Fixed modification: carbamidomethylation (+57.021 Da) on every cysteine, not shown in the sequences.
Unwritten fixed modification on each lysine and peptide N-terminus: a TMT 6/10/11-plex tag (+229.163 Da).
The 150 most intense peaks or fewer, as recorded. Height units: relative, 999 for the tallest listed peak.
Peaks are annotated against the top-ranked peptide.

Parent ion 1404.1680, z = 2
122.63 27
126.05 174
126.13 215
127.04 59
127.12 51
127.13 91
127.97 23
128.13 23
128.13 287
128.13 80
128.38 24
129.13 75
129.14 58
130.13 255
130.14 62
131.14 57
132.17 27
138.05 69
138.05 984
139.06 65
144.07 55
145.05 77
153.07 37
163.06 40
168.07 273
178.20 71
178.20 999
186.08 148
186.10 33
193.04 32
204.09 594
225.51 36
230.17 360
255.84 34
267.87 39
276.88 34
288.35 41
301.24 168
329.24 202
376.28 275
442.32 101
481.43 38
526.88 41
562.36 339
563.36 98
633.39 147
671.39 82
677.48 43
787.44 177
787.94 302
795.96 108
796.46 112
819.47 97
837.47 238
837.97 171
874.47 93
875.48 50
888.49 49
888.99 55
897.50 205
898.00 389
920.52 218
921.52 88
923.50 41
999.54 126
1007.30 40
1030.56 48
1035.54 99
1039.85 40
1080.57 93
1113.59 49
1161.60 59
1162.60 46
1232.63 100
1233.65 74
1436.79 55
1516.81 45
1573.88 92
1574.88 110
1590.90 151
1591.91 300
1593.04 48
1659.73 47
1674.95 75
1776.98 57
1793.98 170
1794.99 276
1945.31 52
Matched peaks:
126.13: reporter ion
127.12: reporter ion
127.13: reporter ion
128.13: reporter ion
128.13: reporter ion
128.13: reporter ion
129.13: reporter ion
129.14: reporter ion
130.13: reporter ion
130.14: reporter ion
131.14: reporter ion
138.05: ox HexNAc fragment
139.06: ox HexNAc fragment iso1
144.07: ox HexNAc fragment
168.07: ox HexNAc-2H2O
186.08: ox HexNAc-H2O
204.09: ox HexNAc
230.17: tag ion
301.24: a(1)+
329.24: b(1)+
376.28: y(1)+
442.32: b(2)+
562.36: y(2)+
563.36: y(2)+ iso1
633.39: y(3)+
671.39: b(4)+
795.96: Y0++
796.46: Y0++ iso1
819.47: y(4)+
897.50: Y1++
898.00: Y1++ iso1
920.52: y(5)+
921.52: y(5)+ iso1
1035.54: y(6)+
1590.90: Y0+
1793.98: Y1+
1794.99: Y1+ iso1
Sequences that fit:
1) VIN(+1216.42)DTWAWK: probable, 90%
Explained intensity: 60%
Bonds covered: 8 of 8
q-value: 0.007
Species: Mus musculus

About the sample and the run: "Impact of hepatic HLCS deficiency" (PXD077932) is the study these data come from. The sample analysed here came from Mus musculus. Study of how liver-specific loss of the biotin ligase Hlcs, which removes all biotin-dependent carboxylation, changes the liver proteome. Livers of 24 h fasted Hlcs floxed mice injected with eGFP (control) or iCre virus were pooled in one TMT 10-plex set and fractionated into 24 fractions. Conditions of this sample: run type: fraction series; material: liver; genotype: Hlcs floxed; time: 24 h fasted; tmt mix: eGFP-injected control and iCre-injected Hlcs liver knockout; fraction: 9. The digestion used trypsin. Acquisition: HCD on Orbitrap Fusion Lumos.